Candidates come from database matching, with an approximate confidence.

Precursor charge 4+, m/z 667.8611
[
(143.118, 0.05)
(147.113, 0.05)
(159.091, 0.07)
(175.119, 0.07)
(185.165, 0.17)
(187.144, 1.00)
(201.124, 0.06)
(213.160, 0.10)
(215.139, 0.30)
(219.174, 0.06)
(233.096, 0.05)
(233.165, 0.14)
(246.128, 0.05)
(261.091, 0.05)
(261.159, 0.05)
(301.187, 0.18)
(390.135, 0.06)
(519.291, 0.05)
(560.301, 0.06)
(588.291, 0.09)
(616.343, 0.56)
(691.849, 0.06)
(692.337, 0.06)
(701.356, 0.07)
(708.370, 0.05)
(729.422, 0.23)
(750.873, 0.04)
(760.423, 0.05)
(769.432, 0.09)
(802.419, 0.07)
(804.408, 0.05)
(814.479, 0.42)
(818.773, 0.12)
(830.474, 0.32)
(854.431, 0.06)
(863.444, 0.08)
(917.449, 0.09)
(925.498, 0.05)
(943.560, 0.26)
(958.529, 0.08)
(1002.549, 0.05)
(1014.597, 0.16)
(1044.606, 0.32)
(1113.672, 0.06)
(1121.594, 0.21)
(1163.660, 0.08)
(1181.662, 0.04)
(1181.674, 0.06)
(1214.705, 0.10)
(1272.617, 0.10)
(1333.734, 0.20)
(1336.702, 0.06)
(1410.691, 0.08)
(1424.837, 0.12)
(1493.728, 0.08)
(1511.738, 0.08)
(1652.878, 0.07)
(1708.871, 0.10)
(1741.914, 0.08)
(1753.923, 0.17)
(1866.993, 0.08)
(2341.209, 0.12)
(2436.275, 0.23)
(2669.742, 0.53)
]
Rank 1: TLLAEHHITN[Deamidated]LGWHTLTLPSSGLR - 98%
Modified residues: deamidation on N10
Chemical formula: C120H190N34O35
Monoisotopic mass: 2667.4133 Da
Precursor error: +0.8 ppm
Protein: Inhibin beta E chain (INHBE, P58166)
Position in protein: 156-179
Species: Homo sapiens
Neutral mass: 2667.415 Da
Ions assigned: 159.09 is immonium W; 175.12 is y1; 187.14 is a2; 215.14 is b2; 519.29 is y5; 616.34 is y6; 729.42 is y7; 760.42 is y14-H2O 2+; 769.43 is y14 2+; 802.42 is b7; 804.41 is b14-NH3 2+; 818.77 is y22 3+; 830.47 is y8; 854.43 is b15-H2O 2+; 863.44 is b15 2+; 925.50 is y17-NH3 2+; 943.56 is y9; 1002.55 is y18 2+; 1044.61 is y10; 1163.66 is y11-H2O; 1181.66 is y11; 1652.88 is y15; 1708.87 is b15-NH3; 1753.92 is y16; 1866.99 is y17; 2341.21 is y21; 2436.28 is y22-H2O

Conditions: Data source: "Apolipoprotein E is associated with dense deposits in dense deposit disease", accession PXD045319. The material is from Homo sapiens. Sample conditions: material: laser-microdissected glomeruli (FFPE kidney biopsy); clinical group: dense deposit disease. The digestion used trypsin.